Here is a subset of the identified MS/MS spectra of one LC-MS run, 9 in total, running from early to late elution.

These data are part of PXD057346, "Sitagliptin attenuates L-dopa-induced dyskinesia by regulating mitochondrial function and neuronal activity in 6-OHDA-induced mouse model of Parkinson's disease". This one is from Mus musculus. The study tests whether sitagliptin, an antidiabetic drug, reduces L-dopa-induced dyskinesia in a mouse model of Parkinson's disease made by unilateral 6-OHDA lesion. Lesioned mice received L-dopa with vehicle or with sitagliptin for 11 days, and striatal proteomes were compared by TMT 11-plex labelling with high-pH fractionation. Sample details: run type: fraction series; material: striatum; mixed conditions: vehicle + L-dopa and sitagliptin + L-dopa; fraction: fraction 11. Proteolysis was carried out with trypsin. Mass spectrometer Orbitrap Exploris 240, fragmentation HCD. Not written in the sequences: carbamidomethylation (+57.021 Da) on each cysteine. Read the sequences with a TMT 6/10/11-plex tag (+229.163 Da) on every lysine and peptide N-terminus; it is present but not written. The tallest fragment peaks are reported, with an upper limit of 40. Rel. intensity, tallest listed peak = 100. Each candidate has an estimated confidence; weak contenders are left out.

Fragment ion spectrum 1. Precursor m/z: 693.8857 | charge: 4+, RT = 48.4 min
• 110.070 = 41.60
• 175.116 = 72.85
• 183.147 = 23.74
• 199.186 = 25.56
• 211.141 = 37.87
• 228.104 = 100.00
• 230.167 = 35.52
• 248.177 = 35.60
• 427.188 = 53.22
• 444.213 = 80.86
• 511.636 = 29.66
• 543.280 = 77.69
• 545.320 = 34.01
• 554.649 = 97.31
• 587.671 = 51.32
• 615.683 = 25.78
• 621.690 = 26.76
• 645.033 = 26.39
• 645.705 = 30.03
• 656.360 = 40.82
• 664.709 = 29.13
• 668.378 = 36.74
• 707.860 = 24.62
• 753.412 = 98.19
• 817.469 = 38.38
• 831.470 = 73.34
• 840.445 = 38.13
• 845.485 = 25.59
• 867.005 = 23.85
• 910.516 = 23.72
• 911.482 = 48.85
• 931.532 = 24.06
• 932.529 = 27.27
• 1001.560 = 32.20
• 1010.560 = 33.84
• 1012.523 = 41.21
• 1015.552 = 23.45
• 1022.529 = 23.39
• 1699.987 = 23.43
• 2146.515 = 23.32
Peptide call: RLGSTTVGSKSEVTASPLVGPDR (confidence 90%)
Peak labels: 175.116 y1, 183.147 internal PL-CO, 211.141 internal PL, 230.167 whole tag, 427.188 y4-NH3, 444.213 y4, 511.636 b11(3+), 543.280 y5, 554.649 b12(3+), 587.671 b13(3+), 645.033 b15(3+), 656.360 y6, 753.412 y7, 831.470 b12(2+), 840.445 y8, 845.485 b6, 911.482 y9, 931.532 b14(2+), 1001.560 b16-H2O(2+), 1010.560 b16(2+), 1012.523 y10

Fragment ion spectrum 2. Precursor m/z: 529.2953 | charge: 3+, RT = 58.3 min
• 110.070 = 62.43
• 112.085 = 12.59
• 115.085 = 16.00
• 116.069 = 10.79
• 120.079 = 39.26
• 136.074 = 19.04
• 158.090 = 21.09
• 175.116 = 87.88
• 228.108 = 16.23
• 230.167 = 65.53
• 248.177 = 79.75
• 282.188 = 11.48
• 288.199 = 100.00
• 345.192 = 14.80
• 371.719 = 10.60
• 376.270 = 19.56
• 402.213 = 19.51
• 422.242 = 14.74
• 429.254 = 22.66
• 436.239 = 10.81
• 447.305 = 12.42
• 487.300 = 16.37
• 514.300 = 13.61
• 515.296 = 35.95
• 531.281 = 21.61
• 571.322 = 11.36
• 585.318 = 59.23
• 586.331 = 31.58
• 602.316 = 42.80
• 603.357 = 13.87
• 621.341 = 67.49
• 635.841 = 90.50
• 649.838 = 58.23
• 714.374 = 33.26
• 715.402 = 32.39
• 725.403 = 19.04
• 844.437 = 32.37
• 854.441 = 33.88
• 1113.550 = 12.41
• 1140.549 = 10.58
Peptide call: DGLARELANEIR (confidence 99%)
Peak labels: 112.085 imm(R-NH3), 158.090 y1-NH3, 175.116 y1, 230.167 whole tag, 288.199 y2, 345.192 b1, 371.719 b5(2+), 402.213 b2, 436.239 b6(2+), 487.300 a3, 515.296 b3, 531.281 y4, 585.318 b9(2+), 586.331 b4, 602.316 y5, 621.341 y11(2+), 649.838 b10(2+), 715.402 y6, 725.403 b5-NH3, 844.437 y7, 854.441 b6-NH3

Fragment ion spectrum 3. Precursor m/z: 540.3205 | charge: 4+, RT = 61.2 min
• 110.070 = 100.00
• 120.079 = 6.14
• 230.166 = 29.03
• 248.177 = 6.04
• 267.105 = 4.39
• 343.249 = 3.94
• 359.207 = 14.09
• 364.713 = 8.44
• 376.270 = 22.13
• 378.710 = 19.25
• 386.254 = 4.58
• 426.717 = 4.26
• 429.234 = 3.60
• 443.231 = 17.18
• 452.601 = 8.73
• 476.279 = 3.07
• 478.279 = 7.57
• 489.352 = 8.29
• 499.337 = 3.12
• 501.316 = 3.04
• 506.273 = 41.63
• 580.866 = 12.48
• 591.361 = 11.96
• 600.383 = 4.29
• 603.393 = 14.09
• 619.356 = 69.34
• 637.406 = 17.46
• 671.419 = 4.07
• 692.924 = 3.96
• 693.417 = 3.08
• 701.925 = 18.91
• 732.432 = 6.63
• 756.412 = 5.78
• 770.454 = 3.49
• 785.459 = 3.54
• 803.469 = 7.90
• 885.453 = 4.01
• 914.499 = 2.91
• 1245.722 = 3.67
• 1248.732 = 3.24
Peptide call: EFLHELKAENIK (confidence 99%)
Peak labels: 110.070 imm(H), 120.079 imm(F), 230.166 whole tag, 267.105 internal HE, 359.207 b1, 376.270 y1, 378.710 b4(2+), 443.231 b5(2+), 452.601 b7(3+), 476.279 b8(3+), 478.279 a2, 489.352 y2, 506.273 b2, 580.866 y6(2+), 591.361 a3, 600.383 internal ELK, 603.393 y3, 619.356 b3, 637.406 y7(2+), 671.419 internal ELKA, 692.924 y8-H2O(2+), 693.417 y8-NH3(2+), 701.925 y8(2+), 732.432 y4, 756.412 b4, 770.454 y9(2+), 785.459 y5-H2O, 803.469 y5, 885.453 b5

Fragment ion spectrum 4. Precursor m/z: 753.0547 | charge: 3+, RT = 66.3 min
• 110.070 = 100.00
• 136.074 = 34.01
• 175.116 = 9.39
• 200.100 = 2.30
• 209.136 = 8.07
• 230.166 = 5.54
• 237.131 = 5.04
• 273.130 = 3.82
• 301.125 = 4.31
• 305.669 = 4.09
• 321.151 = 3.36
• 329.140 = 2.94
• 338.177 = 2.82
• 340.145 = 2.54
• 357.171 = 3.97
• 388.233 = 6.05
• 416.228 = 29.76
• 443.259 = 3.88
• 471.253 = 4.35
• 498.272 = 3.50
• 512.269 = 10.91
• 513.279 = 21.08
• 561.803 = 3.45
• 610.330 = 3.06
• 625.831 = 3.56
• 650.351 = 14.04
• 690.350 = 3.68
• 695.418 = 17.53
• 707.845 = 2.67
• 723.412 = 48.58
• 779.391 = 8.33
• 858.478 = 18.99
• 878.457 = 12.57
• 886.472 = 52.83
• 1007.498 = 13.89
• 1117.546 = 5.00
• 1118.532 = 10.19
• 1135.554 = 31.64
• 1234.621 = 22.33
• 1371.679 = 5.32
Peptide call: GEPPLYHVQEVEAQIYR (confidence 99%)
Peak labels: 110.070 imm(H), 136.074 imm(Y), 175.116 y1, 200.100 internal AQ, 209.136 internal HV-CO, 230.166 whole tag, 237.131 internal HV, 273.130 internal YH-CO, 301.125 internal YH, 321.151 y2-NH3, 329.140 internal EAQ, 338.177 y2, 357.171 internal VQE, 388.233 a2, 416.228 b2, 471.253 internal PPLY, 512.269 b7(2+), 513.279 b3, 561.803 b8(2+), 610.330 b4, 625.831 b9(2+), 650.351 y5, 690.350 b10(2+), 695.418 a5, 723.412 b5, 779.391 y6, 858.478 a6, 878.457 y7, 886.472 b6, 1007.498 y8, 1117.546 y9-H2O, 1118.532 y9-NH3, 1135.554 y9, 1234.621 y10, 1371.679 y11

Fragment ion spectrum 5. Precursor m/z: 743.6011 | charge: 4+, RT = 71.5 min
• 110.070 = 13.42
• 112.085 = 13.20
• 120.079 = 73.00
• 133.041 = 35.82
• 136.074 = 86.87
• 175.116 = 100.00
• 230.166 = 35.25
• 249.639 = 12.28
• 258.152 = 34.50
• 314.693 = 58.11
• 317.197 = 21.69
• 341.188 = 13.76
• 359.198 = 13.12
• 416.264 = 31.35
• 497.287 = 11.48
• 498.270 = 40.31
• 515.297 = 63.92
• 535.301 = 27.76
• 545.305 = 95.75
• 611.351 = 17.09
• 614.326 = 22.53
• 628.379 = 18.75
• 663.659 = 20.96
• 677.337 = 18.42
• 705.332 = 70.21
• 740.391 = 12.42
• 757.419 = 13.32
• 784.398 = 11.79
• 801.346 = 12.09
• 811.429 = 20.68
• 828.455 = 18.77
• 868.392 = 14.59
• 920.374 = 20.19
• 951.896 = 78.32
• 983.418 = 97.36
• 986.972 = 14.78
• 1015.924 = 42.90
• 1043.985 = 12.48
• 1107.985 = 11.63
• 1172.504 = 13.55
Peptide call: SVECYDFEEGRWDQIAELPSRR (confidence 99%)
Peak labels: 112.085 imm(R-NH3), 120.079 imm(F), 133.041 imm(C(cam)), 136.074 imm(Y), 175.116 y1, 230.166 whole tag, 249.639 y4-NH3(2+), 258.152 y4(2+), 314.693 y5(2+), 317.197 b1, 341.188 internal PSR, 416.264 b2, 497.287 y4-H2O, 498.270 y4-NH3, 515.297 y4, 535.301 y9(2+), 545.305 b3, 611.351 y5-NH3, 628.379 y5, 663.659 y16(3+), 677.337 y11-NH3(2+), 705.332 b4, 740.391 y6-NH3, 757.419 y6, 801.346 b11(2+), 811.429 y7-NH3, 828.455 y7, 868.392 b5, 951.896 b13(2+), 983.418 b6, 1015.924 b14(2+), 1043.985 y17-NH3(2+), 1107.985 b16(2+), 1172.504 b17(2+)

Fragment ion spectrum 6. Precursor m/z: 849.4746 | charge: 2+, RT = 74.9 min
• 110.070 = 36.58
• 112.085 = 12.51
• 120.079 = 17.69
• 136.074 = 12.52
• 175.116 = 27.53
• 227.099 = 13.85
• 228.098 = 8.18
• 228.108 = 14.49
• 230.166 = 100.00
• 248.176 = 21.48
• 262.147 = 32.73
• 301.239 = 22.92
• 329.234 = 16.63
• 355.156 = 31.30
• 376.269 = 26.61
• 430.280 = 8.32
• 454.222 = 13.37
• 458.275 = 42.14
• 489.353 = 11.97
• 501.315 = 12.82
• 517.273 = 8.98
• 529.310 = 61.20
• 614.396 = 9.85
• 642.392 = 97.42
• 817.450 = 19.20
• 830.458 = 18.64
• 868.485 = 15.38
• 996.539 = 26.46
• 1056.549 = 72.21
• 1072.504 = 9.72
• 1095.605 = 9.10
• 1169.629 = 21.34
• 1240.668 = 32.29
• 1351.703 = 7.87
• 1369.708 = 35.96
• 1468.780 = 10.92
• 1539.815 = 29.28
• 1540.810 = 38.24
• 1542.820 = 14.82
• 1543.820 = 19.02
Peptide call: VEALPEQVVLESR (confidence 99%)
Peak labels: 112.085 imm(R-NH3), 175.116 y1, 227.099 internal PE, 230.166 whole tag, 262.147 y2, 301.239 a1, 329.234 b1, 355.156 internal PEQ, 430.280 a2, 454.222 internal PEQV, 458.275 b2, 501.315 a3, 529.310 b3, 614.396 a4, 642.392 b4, 830.458 y7, 868.485 b6, 996.539 b7, 1056.549 y9, 1095.605 b8, 1169.629 y10, 1240.668 y11, 1351.703 y12-H2O, 1369.708 y12

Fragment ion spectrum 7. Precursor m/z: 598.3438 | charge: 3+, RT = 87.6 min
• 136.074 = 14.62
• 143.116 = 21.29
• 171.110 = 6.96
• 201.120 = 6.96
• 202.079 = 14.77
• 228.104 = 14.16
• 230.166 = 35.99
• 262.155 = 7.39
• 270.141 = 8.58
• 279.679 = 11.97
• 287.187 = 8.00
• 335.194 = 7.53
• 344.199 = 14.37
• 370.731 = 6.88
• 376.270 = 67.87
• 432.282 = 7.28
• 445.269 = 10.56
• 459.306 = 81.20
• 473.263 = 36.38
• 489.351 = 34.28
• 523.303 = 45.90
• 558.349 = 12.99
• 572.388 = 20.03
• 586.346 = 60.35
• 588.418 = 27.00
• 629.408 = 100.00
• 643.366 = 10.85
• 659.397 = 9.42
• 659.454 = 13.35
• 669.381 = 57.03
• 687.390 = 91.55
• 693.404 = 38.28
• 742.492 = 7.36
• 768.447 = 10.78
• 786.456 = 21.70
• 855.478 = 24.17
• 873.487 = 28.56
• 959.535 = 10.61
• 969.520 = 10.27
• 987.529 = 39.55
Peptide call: GWLTVSNIGIM[Oxidation]K (confidence 99%)
Peak labels: 143.116 internal IG-CO, 171.110 internal IG, 201.120 internal TV, 202.079 internal SN, 230.166 whole tag, 262.155 y2(2+), 287.187 b1, 376.270 y1, 445.269 a2, 459.306 y2-CH4SO, 473.263 b2, 523.303 y2, 558.349 a3, 572.388 y3-CH4SO, 586.346 b3, 629.408 y4-CH4SO, 659.397 a4, 669.381 b4-H2O, 687.390 b4, 693.404 y4, 742.492 y5-CH4SO, 768.447 b5-H2O, 786.456 b5, 855.478 b6-H2O, 873.487 b6, 959.535 a7, 969.520 b7-H2O, 987.529 b7

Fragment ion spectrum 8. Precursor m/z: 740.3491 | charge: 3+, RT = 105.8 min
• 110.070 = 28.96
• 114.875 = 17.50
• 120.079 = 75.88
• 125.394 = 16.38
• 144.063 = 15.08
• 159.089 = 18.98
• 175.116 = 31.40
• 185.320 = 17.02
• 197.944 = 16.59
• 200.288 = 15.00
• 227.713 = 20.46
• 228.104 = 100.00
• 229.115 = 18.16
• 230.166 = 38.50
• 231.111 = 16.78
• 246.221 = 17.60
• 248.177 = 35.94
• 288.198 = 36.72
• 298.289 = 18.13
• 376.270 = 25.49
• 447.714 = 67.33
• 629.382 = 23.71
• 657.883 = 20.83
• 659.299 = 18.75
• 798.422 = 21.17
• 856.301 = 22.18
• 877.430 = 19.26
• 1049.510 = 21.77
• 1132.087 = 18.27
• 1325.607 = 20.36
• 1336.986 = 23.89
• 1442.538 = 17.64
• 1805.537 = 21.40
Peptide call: DRFMDEFFEQVEEIR (confidence 90%)
Peak labels: 120.079 imm(F), 175.116 y1, 230.166 whole tag, 288.198 y2, 447.714 b5(2+), 659.299 b8(2+), 1049.510 y8, 1325.607 y10

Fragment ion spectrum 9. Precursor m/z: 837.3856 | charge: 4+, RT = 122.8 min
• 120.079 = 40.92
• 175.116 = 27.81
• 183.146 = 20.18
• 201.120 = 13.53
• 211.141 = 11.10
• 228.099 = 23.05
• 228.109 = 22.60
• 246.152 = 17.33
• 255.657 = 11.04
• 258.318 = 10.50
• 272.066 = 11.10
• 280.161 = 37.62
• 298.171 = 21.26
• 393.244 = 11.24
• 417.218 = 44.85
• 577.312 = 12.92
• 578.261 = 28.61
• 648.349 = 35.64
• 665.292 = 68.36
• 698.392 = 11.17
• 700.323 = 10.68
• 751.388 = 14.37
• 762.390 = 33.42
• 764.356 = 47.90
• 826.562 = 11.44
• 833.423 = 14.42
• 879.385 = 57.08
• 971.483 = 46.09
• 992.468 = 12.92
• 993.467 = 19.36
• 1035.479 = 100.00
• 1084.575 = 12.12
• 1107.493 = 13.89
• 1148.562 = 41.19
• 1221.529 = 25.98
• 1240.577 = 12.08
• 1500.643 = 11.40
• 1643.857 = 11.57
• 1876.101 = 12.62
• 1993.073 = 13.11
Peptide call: LM[Oxidation]SANASDLPLSIECFMNDIDVSGTMNR (confidence 90%)
Peak labels: 120.079 imm(F), 175.116 y1, 183.146 internal LP-CO, 201.120 internal LS, 211.141 internal LP, 280.161 internal PLS-H2O, 298.171 internal PLS, 577.312 b3, 578.261 y5, 648.349 b4, 665.292 y6, 698.392 b5-CH4SO, 700.323 internal PLSIEC, 762.390 b5, 764.356 y7, 833.423 b6, 879.385 y8, 971.483 b8-CH4SO, 992.468 y9, 1035.479 b8, 1107.493 y10, 1148.562 b9, 1221.529 y11